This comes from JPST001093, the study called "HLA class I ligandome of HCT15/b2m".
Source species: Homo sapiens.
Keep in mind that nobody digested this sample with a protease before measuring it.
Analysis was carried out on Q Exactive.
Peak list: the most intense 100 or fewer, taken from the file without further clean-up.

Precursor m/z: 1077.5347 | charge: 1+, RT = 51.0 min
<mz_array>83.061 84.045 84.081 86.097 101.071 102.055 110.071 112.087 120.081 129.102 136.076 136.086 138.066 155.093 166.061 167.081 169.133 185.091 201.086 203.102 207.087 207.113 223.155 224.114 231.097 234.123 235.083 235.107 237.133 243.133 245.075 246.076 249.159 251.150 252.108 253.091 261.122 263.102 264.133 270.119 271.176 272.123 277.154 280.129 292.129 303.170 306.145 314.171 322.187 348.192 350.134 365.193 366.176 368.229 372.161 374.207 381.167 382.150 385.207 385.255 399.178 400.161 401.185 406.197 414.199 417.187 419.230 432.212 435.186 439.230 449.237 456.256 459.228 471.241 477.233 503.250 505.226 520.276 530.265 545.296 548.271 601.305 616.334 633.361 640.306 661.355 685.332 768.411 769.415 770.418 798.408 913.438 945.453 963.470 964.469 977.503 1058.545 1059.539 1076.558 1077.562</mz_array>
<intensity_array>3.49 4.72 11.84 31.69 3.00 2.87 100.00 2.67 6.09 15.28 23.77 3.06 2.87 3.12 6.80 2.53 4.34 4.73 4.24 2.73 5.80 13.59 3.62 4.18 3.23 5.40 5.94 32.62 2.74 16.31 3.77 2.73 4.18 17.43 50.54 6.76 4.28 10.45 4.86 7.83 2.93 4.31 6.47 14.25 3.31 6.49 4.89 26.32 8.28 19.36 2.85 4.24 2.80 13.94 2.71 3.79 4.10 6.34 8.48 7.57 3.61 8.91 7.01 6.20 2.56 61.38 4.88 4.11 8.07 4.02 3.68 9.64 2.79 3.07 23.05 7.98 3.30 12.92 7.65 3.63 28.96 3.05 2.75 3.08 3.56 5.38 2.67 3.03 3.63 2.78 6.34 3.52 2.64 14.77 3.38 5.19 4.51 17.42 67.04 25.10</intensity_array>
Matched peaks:
110.071 → imm. H
417.187 → y3
252.108 → int(HN)
235.107 → b2
86.097 → imm. L/I
548.271 → b5
314.171 → int(LEA)
136.076 → imm. Y
477.233 → b4
348.192 → b3
251.150 → int(IH)
1059.539 → parent-18
243.133 → int(LE)
280.129 → y2
207.113 → a2
520.276 → a5
322.187 → int(AIH)
530.265 → y4
277.154 → int(YL)
798.408 → b7
406.197 → int(YLE)
120.081 → imm. F
661.355 → b6
84.045 → imm. E-18
365.193 → int(IHN)
201.086 → int(EA)
249.159 → int(YL-28)
224.114 → int(HN-28)
449.237 → a4
223.155 → int(IH-28)
399.178 → y3-18
633.361 → a6
601.305 → y5
102.055 → imm. E
459.228 → b4-18
770.418 → a7
Candidate peptides: {"AYLEAIHNF": "firm"}
Molecular formula: C51H72N12O14; Bonds covered: 6 of 8; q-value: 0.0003; Species: Homo sapiens